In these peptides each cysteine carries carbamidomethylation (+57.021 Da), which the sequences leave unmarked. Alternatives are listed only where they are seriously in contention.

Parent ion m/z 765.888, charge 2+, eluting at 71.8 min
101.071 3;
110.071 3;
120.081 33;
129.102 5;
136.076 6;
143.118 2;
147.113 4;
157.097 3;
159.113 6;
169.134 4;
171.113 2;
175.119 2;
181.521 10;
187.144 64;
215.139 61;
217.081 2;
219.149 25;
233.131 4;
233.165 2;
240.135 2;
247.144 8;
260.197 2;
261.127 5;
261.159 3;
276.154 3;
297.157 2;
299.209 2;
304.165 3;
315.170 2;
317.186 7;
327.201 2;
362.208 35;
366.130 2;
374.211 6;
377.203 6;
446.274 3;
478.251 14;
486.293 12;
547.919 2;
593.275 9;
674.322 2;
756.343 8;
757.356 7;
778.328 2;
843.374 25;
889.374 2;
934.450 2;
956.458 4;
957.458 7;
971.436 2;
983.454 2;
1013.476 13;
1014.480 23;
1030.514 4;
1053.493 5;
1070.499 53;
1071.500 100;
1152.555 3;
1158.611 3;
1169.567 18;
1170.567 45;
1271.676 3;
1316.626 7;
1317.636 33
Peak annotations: 120.081 is imm F; 129.102 is y1-H2O; 136.076 is imm Y; 143.118 is int(GI-CO); 147.113 is y1; 157.097 is int(VG); 171.113 is int(GI); 187.144 is a2; 215.139 is b2; 217.081 is int(DT); 219.149 is int(FV-CO); 233.165 is int(LF-CO); 247.144 is int(FV); 261.159 is int(LF); 276.154 is y2; 304.165 is int(FVG); 327.201 is int(VGGI); 362.208 is b3; 366.130 is int(SYD); 377.203 is y3; 478.251 is y4; 593.275 is y5; 756.343 is y6; 843.374 is y7; 956.458 is y8; 1013.476 is y9; 1070.499 is y10; 1169.567 is y11; 1316.626 is y12
Ranked matches:
#1 TLFVGGISYDTTEK | 99%
Mods: none
Calculated mass: 1529.7613 Da
Matched intensity: 57%
Bond coverage: 12 of 13
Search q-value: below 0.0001
Organism: Toxoplasma gondii
Observed mass: 1529.761 Da
Residues the ladder does not order: T1-L2

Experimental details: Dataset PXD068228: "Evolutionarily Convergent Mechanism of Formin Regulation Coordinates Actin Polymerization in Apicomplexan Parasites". Organism of origin: Toxoplasma gondii ME49. Bead-bound proteins boiled in reducing buffer, partly separated on 12% Bis-Tris gel, Coomassie-stained, excised, reduced, alkylated, trypsin-digested in gel; 2 h C18 nanoLC on Orbitrap Eclipse, data-dependent HCD MS2. Experimental condition: strain: ME49; extract: in-gel tryptic digest. Proteolysis: trypsin. Mass spectrometer used: Orbitrap Eclipse.